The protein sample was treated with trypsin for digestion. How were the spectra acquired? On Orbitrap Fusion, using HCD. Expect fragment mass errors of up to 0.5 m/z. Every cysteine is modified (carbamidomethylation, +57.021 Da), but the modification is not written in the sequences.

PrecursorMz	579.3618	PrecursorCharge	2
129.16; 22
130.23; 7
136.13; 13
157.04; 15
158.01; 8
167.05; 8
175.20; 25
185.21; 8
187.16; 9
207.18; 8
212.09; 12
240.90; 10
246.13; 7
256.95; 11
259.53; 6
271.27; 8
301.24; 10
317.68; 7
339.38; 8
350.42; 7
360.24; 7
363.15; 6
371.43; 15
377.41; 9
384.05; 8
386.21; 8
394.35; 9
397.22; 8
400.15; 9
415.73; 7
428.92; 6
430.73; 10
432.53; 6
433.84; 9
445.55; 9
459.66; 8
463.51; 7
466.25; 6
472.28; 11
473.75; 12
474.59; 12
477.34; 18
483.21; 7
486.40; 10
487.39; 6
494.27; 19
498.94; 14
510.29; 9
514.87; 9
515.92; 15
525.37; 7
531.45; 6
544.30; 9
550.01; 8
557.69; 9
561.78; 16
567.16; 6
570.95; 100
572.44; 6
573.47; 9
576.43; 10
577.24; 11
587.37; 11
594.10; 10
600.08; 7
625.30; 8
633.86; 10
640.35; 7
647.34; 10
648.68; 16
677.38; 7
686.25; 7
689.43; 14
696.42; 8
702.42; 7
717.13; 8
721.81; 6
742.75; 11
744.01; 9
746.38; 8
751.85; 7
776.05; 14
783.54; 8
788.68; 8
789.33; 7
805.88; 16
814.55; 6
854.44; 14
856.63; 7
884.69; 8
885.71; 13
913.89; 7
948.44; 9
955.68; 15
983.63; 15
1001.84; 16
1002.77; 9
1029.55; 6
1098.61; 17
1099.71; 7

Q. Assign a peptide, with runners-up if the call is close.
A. RFLVAPSLVR
Confidence: confident

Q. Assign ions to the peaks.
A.
129.16 → a1
157.04 → y1-H2O
175.20 → y1
371.43 → y7++
400.15 → b3-NH3
587.37 → b5
625.30 → y6-NH3
854.44 → y8
884.69 → b8
983.63 → b9

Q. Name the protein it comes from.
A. CYTH domain-containing protein (TK0001_5342, A0A2N9AX98), residues 6 to 15; it is shared, with other genes numbering 1.

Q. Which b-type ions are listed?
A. b5, b8 and b9.